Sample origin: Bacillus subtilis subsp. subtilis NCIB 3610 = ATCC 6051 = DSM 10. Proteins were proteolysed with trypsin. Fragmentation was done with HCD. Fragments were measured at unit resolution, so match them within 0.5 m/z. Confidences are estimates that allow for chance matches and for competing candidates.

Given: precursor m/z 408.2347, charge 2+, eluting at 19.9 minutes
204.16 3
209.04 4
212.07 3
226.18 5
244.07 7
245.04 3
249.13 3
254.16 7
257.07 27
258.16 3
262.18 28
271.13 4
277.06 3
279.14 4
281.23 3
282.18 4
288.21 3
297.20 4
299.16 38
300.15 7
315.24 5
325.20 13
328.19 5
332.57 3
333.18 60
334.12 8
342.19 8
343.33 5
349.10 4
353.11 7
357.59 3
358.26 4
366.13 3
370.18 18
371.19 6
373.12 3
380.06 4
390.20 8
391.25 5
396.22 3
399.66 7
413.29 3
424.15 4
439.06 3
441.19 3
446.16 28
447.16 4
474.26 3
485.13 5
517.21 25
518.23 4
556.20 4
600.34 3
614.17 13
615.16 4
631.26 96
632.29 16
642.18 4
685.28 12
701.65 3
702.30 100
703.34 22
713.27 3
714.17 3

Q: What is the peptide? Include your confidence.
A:
1) IANAIADK	very strong

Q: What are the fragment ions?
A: y7 (702.30) | y6 (631.26) | y3 (333.18) | b3 (299.16) | y2 (262.18) | y4 (446.16) | y5 (517.21) | y7 M+1 (703.34) | b4 (370.18) | y6 M+1 (632.29) | y6-NH3 (614.17) | y7-NH3 (685.28) | y2-H2O (244.07) | b4-NH3 (353.11) | b4 M+1 (371.19) | y6-NH3 M+1 (615.16) | y5 M+1 (518.23) | b3-NH3 (282.18) | a3 (271.13) | y4 M+1 (447.16)